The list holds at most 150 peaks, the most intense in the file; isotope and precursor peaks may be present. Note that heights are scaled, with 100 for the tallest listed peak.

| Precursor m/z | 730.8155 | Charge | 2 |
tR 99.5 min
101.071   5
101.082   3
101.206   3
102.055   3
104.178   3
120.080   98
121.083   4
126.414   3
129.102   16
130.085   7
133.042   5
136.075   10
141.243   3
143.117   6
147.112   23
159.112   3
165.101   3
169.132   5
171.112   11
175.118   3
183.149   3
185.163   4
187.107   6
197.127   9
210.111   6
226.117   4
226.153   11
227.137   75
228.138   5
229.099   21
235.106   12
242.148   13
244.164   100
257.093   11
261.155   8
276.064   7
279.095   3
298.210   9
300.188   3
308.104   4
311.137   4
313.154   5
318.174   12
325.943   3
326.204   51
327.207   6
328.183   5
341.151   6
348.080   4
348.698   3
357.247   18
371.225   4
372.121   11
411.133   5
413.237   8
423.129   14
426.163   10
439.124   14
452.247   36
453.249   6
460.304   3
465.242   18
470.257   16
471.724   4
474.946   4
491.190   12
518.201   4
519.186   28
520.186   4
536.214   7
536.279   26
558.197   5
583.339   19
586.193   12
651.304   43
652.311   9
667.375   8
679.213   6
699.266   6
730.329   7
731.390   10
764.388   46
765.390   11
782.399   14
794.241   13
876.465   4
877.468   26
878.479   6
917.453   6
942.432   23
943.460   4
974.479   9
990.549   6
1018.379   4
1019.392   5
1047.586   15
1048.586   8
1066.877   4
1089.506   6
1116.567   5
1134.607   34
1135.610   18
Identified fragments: 147.112 [y1+]; 244.164 [y2+]; 357.247 [y3+]; 667.375 [y5+]; 782.399 [y6+]; 942.432 [y7+]; 471.724 [y7++]; 1089.506 [y8+]; 257.093 [b2+]; 372.121 [b3+]; 519.186 [b4+]; 679.213 [b5+]; 794.241 [b6+]; 129.102 [y1-H2O+]; 130.085 [y1-NH3+]; 226.153 [y2-H2O+]; 227.137 [y2-NH3+]; 764.388 [y6-H2O+]; 229.099 [a2+]; 491.190 [a4+]; 276.064 [internal C[Carbamidomethyl]D]; 279.095 [internal DY]; 308.104 [internal FC[Carbamidomethyl]]; 311.137 [internal YF]; 423.129 [internal DFC[Carbamidomethyl]]; 426.163 [internal DYF]; 439.124 [internal C[Carbamidomethyl]DY]; 536.214 [internal LDFC[Carbamidomethyl]]; 586.193 [internal FC[Carbamidomethyl]DY]; 120.080 [imm. F]; 133.042 [imm. C(cam)]; 136.075 [imm. Y]; 121.083 [imm. F iso1]; 228.138 [y2-NH3+ iso1]; 520.186 [b4+ iso1]; 765.390 [y6-H2O+ iso1]
Candidates:
  C[Pyro-carbamidomethyl]LDFC[Carbamidomethyl]DYFLPK [75%]
Precursor neutral mass: 1459.616 Da

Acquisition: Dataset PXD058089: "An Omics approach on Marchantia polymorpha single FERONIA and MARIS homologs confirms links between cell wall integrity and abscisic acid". The sample under study is from Marchantia polymorpha. Digestion of the proteins employed trypsin. The spectra come from Q Exactive Plus, and fragmentation was by HCD.